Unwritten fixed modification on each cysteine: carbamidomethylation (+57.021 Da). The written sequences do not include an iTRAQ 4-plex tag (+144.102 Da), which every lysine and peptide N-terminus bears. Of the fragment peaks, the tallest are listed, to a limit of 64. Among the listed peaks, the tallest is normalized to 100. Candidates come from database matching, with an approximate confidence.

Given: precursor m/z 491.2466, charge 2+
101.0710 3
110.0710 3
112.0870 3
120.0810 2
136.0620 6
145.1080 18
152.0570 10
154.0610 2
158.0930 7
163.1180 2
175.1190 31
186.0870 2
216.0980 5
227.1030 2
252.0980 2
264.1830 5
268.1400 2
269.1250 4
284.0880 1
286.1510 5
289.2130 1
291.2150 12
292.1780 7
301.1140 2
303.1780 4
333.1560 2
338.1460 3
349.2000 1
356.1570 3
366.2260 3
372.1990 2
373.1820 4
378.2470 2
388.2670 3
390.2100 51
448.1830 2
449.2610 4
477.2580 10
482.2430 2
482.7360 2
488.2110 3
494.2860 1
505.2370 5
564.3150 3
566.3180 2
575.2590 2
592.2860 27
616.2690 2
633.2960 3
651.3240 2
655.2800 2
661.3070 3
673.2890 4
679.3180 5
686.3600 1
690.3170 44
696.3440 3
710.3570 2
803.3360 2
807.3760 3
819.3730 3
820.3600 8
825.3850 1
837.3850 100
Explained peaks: 175.1190 is y1 | 303.1780 is y2 | 390.2100 is y3 | 505.2370 is y4 | 633.2960 is y5 | 690.3170 is y6 | 292.1780 is b1 | 349.2000 is b2 | 477.2580 is b3 | 592.2860 is b4 | 679.3180 is b5 | 807.3760 is b6 | 158.0930 is y1-NH3 | 286.1510 is y2-NH3 | 372.1990 is y3-H2O | 373.1820 is y3-NH3 | 488.2110 is y4-NH3 | 616.2690 is y5-NH3 | 673.2890 is y6-NH3 | 575.2590 is b4-NH3 | 661.3070 is b5-H2O | 264.1830 is a1 | 449.2610 is a3 | 651.3240 is a5 | 482.2430 is p-H2O^2 | 482.7360 is p-NH3^2 | 186.0870 is int. GQ | 216.0980 is int. SQ | 301.1140 is int. GQD | 101.0710 is imm Q | 112.0870 is imm R-NH3 | 120.0810 is imm F | 145.1080 is tag ion
Proposed peptide: FGQDSQR
Conf.: 0.99
Other candidates: none close
Modified residues: only the fixed ones
Error: -1.1 ppm
Share of listed intensity explained: 59%
Backbone bonds with an ion: 6 of 6
Protein: NAD(P)H pyrophosphatase NUDT13, mitochondrial (Nudt13, Q8JZU0)
Precursor neutral mass: 980.479 Da
Residues whose order the peaks leave open: none

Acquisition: The sample analysed here came from Mus musculus. Protease for the digest: trypsin. The instrument used was Q Exactive.